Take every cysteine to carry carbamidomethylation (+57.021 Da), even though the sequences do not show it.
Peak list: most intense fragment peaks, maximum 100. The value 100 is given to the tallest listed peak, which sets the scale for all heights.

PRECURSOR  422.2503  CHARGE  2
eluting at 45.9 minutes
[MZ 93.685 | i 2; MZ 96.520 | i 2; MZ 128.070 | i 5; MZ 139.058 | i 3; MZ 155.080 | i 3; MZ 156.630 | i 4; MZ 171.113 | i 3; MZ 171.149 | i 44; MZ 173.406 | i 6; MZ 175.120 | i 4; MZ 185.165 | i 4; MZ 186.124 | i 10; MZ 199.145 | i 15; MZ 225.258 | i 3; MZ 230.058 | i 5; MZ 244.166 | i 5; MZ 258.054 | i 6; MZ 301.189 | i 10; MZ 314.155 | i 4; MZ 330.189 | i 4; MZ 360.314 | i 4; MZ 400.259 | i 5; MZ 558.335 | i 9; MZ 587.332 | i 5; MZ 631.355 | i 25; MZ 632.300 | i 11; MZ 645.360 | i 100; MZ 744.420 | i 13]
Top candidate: VVSSAVGPK, probability 0.99
Error: -0.1 ppm
Explained intensity: 65%
Bond coverage: 6 of 8
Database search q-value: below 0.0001
Source protein: Lipoprotein LpqB (FEAC_19450, A0A0D8FST7)
Precursor neutral mass: 842.486 Da
Annotated peaks:
* 645.360 = y7
* 171.149 = a2
* 199.145 = b2
* 744.420 = y8
* 301.189 = y3
* 558.335 = y6
* 244.166 = y2
* 400.259 = y4
* 171.113 = int(AV)

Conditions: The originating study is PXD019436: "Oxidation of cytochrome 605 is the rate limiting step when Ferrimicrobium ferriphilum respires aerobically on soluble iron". Sample organism: Ferrimicrobium acidiphilum DSM 19497. Experimental condition: strain: DSM 19497; material: cells. The digest was prepared with trypsin. How were the spectra acquired? On Orbitrap Fusion, using HCD.